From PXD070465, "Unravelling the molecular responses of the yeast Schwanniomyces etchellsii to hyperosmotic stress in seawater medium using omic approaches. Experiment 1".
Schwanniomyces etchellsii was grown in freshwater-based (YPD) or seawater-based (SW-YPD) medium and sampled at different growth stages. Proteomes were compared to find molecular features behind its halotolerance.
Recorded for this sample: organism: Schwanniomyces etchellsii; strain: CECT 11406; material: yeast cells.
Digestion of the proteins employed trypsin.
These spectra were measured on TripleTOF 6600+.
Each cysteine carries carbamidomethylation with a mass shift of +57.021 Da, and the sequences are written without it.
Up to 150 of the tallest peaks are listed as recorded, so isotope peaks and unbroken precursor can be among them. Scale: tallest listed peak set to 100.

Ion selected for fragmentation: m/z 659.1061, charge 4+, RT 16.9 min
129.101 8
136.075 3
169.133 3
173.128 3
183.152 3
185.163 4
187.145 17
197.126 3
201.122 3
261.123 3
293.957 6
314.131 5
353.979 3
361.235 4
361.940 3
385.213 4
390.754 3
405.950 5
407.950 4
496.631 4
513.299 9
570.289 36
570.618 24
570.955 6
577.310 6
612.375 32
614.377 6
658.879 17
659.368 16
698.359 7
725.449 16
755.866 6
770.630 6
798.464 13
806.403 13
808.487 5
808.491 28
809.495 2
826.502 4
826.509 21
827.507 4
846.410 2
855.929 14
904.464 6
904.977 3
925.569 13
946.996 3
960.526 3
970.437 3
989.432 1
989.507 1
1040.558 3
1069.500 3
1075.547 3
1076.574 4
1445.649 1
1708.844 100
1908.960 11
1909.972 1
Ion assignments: 129.101 y1-H2O, 173.128 internal TV-CO, 201.122 internal TV, 513.299 b5, 570.289 y14+++, 570.618 y14+++ 13C, 570.955 y14+++ 13C2, 612.375 b6, 698.359 y11++, 725.449 b7, 755.866 y12++, 806.403 y13++, 808.491 b8-H2O, 809.495 b8-H2O 13C, 826.502 b8, 827.507 b8 13C, 846.410 y14-NH3++, 904.464 y15++, 925.569 b9, 1040.558 y8, 1708.844 y14, 1908.960 y16, 1909.972 y16 13C
Peptide call: KVEGVVITVPTDFHAHQREELTK - 0.90
PTMs: none
Formula: C117H189N33O36
Calculated monoisotopic mass: 2632.3973 Da
Matched intensity: 62%
Bond coverage: 9 of 22
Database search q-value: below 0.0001